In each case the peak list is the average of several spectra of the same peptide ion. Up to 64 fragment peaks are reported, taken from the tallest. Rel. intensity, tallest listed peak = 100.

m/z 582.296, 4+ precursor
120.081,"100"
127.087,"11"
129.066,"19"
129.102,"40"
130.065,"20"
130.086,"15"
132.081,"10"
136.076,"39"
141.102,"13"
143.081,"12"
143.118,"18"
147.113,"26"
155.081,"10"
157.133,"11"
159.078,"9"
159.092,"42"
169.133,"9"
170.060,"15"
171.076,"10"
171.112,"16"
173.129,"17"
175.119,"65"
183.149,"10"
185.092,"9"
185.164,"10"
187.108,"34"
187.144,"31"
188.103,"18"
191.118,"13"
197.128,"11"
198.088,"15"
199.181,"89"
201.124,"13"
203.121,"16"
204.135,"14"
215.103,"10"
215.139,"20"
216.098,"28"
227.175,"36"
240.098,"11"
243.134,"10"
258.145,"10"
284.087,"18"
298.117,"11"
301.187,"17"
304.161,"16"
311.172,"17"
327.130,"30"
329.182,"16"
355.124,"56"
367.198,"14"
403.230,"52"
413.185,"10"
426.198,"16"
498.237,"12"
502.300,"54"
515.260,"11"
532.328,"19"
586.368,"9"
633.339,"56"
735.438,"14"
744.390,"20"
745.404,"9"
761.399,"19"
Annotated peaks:
y1 +R	175.12
y2 +E	304.16
y3 +V	403.23
y4 +V	502.30
y5 +M	633.34
y6 +Q	761.40
b2 +NT	216.10
b3 +L	329.18
b4 +W	515.26
b2-H2O	198.09
b3-H2O	311.17
b4-NH3	498.24
a2	188.10
a3	301.19
int. VGT	258.15
immonium W	159.09
Possible peptides:
  NTLWQVGTDHAGIATQMVVER | 0.90
Mods: none; Formula: C100H160N30O32S; Monoisotopic mass: 2325.1536 Da; Matched intensity: 31%; Bond coverage: 9 of 20; From protein: Valine--tRNA ligase (valS, P07118); Position in protein: 72-92

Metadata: Biological source: Escherichia coli. Ions fragmented via HCD.